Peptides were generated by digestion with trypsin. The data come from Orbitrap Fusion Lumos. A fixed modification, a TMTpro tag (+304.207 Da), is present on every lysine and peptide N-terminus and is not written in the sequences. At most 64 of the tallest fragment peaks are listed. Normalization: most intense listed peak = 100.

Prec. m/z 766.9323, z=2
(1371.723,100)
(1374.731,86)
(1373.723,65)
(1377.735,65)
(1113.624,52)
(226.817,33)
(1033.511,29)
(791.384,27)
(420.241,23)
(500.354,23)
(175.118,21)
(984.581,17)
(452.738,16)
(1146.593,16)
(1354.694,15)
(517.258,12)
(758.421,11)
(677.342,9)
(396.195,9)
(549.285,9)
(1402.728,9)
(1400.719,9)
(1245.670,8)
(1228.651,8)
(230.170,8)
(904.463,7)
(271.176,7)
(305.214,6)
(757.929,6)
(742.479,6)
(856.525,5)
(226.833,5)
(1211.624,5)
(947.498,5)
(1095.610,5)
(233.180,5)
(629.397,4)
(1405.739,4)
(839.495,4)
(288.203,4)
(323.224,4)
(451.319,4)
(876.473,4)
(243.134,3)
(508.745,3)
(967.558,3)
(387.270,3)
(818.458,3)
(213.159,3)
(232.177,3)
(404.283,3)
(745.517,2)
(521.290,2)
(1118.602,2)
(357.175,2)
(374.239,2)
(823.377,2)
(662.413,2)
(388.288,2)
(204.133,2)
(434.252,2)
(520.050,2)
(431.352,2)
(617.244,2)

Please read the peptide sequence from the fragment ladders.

In neutral form, the 2+ precursor at m/z 766.9323 has a mass of 1531.850 Da.

The y ions, taken from the C-terminus, build up from water plus a proton (19.018):
y1 175.118: +156.100 = R
y2 288.203: +113.085 = L/I
y3 387.270: +99.067 = V
y4 500.354: +113.084 = L/I
y5 629.397: +129.043 = E
y6 742.479: +113.082 = L/I
y7 856.525: +114.046 = N
y8 984.581: +128.056 = Q
y9 1113.624: +129.043 = E
Last y -> MH+ (whole peptide): 419.23 = D with the terminal +304.21

Start at 1.007 (a proton) and follow the b series from the N-terminus:
b1 420.241: +419.234 = D with the terminal +304.21
b2 549.285: +129.044 = E
b3 677.342: +128.057 = Q
b4 791.384: +114.042 = N
b5 904.463: +113.079 = L/I
b6 1033.511: +129.048 = E
b7 1146.593: +113.082 = L/I
b8 1245.670: +99.077 = V
Going from the last b ion to the whole peptide (MH+ minus water): 269.18 = a gap that could be L/I + R

Answer: the peptide is DEQNLELVLR, with calculated mass 1531.853 Da. Caveat: nothing in these steps tells L from I.

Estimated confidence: 0.99
What each peak is:
* 175.118 = y1
* 271.176 = y2-NH3
* 288.203 = y2
* 305.214 = whole tag
* 357.175 = int(NLE)
* 387.270 = y3
* 420.241 = b1
* 500.354 = y4
* 521.290 = a2
* 549.285 = b2
* 629.397 = y5
* 677.342 = b3
* 742.479 = y6
* 757.929 = precursor-H2O++
* 758.421 = precursor-NH3++
* 791.384 = b4
* 839.495 = y7-NH3
* 856.525 = y7
* 876.473 = a5
* 904.463 = b5
* 967.558 = y8-NH3
* 984.581 = y8
* 1033.511 = b6
* 1095.610 = y9-H2O
* 1113.624 = y9
* 1118.602 = a7
* 1146.593 = b7
* 1245.670 = b8